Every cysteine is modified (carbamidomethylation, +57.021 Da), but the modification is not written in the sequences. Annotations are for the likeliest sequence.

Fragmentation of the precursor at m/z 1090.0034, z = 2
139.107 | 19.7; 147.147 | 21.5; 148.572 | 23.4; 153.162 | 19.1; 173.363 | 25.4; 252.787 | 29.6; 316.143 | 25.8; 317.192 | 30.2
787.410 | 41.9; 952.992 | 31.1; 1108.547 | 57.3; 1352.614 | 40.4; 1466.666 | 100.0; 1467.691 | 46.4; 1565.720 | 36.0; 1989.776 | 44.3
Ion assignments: y3 +AAR (317.192) | y7 (787.410) | y10 +GYT (1108.547) | y12 +DE (1352.614) | y13 +N (1466.666) | y14 +V (1565.720)
Possible sequences:
1. GANIEEVNDEGYTPLMEAAR [probable]
Precursor error: +1.1 ppm | Cleavages seen: 6 of 19 | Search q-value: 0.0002 | Stretches of unproven order: G1-E6, D9-E10, G11-T13, P14-E17, A18-R20

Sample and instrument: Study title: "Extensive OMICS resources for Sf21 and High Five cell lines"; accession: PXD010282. The study covers Spodoptera frugiperda and Trichoplusia ni. Sample details: strain: High Five; material: cells; extract: tryptic peptides, high pH reversed-phase prefractionated; method: MaxQuant Andromeda peak list, HCD FTMS. The proteins underwent trypsin digestion. Fragment m/z values are singly charged equivalents where a charge could be assigned, and as recorded otherwise.